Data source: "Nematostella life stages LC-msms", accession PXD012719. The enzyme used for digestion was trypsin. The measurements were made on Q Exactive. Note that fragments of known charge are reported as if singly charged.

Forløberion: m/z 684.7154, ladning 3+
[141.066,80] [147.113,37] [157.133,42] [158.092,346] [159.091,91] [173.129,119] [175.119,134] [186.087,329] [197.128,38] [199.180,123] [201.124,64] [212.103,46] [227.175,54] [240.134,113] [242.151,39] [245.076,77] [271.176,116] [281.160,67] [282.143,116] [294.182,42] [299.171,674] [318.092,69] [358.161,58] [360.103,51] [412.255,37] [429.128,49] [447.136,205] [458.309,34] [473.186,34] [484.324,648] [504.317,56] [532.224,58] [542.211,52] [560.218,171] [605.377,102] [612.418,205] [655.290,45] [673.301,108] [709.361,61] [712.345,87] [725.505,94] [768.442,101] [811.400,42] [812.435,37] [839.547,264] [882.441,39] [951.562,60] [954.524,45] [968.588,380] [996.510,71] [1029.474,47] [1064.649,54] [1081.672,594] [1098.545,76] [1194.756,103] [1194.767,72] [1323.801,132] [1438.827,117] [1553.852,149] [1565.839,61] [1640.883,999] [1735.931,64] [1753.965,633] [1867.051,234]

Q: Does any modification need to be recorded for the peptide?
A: None to report.

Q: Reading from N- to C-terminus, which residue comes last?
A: Arginine, written R.

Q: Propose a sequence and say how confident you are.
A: NALISDDEILENLKPVLR
Confidence: confident
Other possibilities: none in contention

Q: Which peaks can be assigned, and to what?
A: 158.092 -> a2+ | 173.129 -> int IS-CO | 175.119 -> y1+ | 186.087 -> b2+ | 197.128 -> int PV | 199.180 -> int LI-CO | 201.124 -> int IS | 227.175 -> int LI | 245.076 -> int DE | 271.176 -> a3+ | 281.160 -> b3-H2O+ | 282.143 -> b3-NH3+ | 299.171 -> b3+ | 318.092 -> int SDD | 358.161 -> int DEI | 360.103 -> int DDE | 412.255 -> b4+ | 447.136 -> int SDDE | 473.186 -> int DDEI | 484.324 -> y4+ | 612.418 -> y5+ | 725.505 -> y6+ | 812.435 -> y14-NH3++ | 839.547 -> y7+ | 951.562 -> y8-NH3+ | 968.588 -> y8+ | 1064.649 -> y9-NH3+ | 1081.672 -> y9+ | 1194.756 -> y10+ | 1323.801 -> y11+ | 1438.827 -> y12+ | 1553.852 -> y13+ | 1640.883 -> y14+ | 1753.965 -> y15+ | 1867.051 -> y16+

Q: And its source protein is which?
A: Acyl-coenzyme A oxidase (NEMVEDRAFT_v1g237514, A7STV6), residues 572 to 589.